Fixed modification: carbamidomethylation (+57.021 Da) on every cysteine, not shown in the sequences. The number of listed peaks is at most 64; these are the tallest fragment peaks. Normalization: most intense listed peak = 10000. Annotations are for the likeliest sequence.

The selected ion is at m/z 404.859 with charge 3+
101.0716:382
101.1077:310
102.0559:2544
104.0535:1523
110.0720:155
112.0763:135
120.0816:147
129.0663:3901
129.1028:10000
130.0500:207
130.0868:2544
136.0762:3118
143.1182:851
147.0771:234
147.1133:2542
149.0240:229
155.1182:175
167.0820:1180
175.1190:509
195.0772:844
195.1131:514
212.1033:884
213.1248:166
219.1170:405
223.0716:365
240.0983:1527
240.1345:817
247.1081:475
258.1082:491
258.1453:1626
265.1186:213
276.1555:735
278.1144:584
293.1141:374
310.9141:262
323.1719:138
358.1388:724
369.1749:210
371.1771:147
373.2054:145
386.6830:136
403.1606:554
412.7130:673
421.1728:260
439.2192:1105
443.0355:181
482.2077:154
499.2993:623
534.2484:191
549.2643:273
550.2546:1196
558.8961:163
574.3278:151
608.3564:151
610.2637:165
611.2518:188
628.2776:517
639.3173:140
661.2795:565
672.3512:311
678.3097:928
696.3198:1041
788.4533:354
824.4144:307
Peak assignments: 147.1133 y1 +K, 276.1555 y2 +E, 439.2192 y3 +Y, 696.3198 y5 +EQ, 824.4144 y6 +K, 412.7130 y6++, 258.1082 b2 +EQ, 129.1028 y1-H2O, 130.0868 y1-NH3, 258.1453 y2-H2O, 549.2643 y4-H2O, 550.2546 y4-NH3, 678.3097 y5-H2O, 240.0983 b2-H2O, 628.2776 b5-H2O, 102.0559 a1, 265.1186 YE-CO internal, 293.1141 YE internal, 403.1606 EQY-H2O internal, 421.1728 EQY internal, 101.0716 immonium Q, 101.1077 immonium K, 104.0535 immonium M, 136.0762 immonium Y
Match: EQMKEQYEK
Estimated confidence: confident
Formula: C51H81N13O19S
Calculated mass: 1211.5492 Da
From protein: RNA-binding protein KhpB N-terminal domain-containing protein (HMPREF9195_00322, A0AA87TH49)
Precursor neutral mass: 1211.555 Da
Stretches of unproven order: E1-Q2, E5-Q6

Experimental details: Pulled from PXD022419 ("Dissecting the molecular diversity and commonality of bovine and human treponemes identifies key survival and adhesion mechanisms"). Conditions of this sample: organism: Treponema sp. T19; material: cell pellet. Enzyme: trypsin. For these measurements the instrument was Q Exactive.